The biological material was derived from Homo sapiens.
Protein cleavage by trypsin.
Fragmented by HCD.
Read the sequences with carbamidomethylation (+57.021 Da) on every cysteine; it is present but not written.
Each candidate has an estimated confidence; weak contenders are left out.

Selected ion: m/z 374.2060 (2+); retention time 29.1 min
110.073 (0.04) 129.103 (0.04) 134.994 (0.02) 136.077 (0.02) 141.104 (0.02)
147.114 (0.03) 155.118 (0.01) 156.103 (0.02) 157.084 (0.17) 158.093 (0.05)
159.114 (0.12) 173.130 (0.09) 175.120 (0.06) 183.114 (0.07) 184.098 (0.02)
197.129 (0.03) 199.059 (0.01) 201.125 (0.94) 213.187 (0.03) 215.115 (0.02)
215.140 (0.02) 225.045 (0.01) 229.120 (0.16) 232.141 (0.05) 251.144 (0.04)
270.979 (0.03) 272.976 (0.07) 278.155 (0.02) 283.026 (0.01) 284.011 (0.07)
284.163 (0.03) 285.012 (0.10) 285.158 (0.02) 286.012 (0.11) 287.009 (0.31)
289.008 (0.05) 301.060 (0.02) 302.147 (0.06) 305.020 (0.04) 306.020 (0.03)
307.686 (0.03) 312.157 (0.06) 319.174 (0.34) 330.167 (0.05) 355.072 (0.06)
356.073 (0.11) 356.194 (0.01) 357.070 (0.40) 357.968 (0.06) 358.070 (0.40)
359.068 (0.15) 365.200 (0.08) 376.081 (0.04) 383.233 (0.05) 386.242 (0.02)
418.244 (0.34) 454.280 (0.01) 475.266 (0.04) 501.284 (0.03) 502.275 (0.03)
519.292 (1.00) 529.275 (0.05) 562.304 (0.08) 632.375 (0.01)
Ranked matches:
1. DLTVSGR (very strong, 99%)
Mods: none; Molecular formula: C30H54N10O12; Theoretical neutral mass: 746.3923 Da; Intensity explained: 52%; Protein: EKC/KEOPS complex subunit LAGE3 (LAGE3, Q14657); Protein positions: 96-102; Protein's organism: Homo sapiens
Matched peaks:
mz,ion
175.120,y1 +R
232.141,y2 +G
319.174,y3 +S
418.244,y4 +V
519.292,y5 +T
632.375,y6 +L
229.120,b2 +DL
330.167,b3 +T
158.093,y1-NH3
215.115,y2-NH3
302.147,y3-NH3
501.284,y5-H2O
251.144,y5-H2O²⁺
307.686,y6-H2O²⁺
312.157,b3-H2O
201.125,a2
365.200,p-H2O²⁺
197.129,int. LT-H2O
215.140,int. LT